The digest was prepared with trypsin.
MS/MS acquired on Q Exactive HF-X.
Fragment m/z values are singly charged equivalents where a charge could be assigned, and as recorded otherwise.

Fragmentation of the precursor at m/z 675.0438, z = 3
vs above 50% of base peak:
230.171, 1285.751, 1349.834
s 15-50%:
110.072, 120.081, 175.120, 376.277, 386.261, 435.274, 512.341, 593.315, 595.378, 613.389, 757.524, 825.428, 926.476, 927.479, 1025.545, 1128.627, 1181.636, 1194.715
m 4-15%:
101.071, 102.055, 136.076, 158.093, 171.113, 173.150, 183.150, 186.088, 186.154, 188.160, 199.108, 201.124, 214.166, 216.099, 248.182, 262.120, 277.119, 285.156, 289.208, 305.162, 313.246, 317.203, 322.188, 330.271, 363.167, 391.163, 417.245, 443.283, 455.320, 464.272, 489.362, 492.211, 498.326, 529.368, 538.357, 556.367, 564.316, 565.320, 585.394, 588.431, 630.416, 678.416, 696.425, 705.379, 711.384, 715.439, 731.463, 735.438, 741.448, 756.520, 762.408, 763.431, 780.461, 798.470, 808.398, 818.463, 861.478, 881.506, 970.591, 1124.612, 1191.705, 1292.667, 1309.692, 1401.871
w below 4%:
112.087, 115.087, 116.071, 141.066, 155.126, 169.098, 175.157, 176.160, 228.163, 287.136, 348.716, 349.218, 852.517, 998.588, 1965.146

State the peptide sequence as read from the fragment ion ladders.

With a charge of 3+, the precursor at m/z 675.0438 amounts to 2022.110 Da as a neutral molecule.

Reading from the C-terminal end, the y series starts at water plus a proton (19.018):
y1 175.120: +156.102 = R
y2 322.188: +147.068 = F
y3 435.274: +113.086 = L/I
y4 564.316: +129.042 = E
y5 711.384: +147.068 = F
y6 825.428: +114.044 = N
y7 926.476: +101.048 = T
y8 1025.545: +99.069 = V
y9 1124.612: +99.067 = V
y10 1181.636: +57.024 = G
y11 1309.692: +128.056 = Q
Gap from the last y ion to MH+: 713.42 = a stretch that the mass alone does not identify

From a start of one proton (1.007), the b ions read from the N-terminal end:
b2 199.108: +198.101 = a gap that could be P + T
b3 556.367: +357.259 = K(+229.16)
b4 613.389: +57.022 = G
b ion 998.588: +385.199 = a stretch that the mass alone does not identify

Across the two ladders, b 613.389 to the complement of y 1309.692: 101.04 = T

Partial sequence: [198.101]K[+229.1629]GTQGVVTNFELFR. Leu and Ile weigh the same, so both are written L.

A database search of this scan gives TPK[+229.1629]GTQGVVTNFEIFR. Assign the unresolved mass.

198.101 Da is TP, whose residues add up to 198.100.
The whole peptide comes to 2022.110 Da, against 2022.110 measured.

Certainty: 0.99
Peak assignments:
imm Q 101.071
imm E 102.055
imm R-NH3 112.087
imm F 120.081
y1-NH3 158.093
a2 171.113
y1 175.120
b2 199.108
whole tag 230.171
internal QGV 285.156
internal GTQ 287.136
y2-NH3 305.162
y2 322.188
b5-H2O(2+) 348.716
internal TNF 363.167
internal NFE 391.163
y3 435.274
internal TNFE 492.211
internal PK[+229.1629]G 512.341
b3-H2O 538.357
b3 556.367
y4 564.316
a4 585.394
b4-H2O 595.378
b4 613.389
b5-H2O 696.425
y5 711.384
internal PK[+229.1629]GTQ 741.448
internal PK[+229.1629]GTQG 798.470
y6-NH3 808.398
y6 825.428
b7-H2O 881.506
y7 926.476
a8 970.591
b8 998.588
y8 1025.545
y9 1124.612
y10 1181.636
y11-NH3 1292.667
y11 1309.692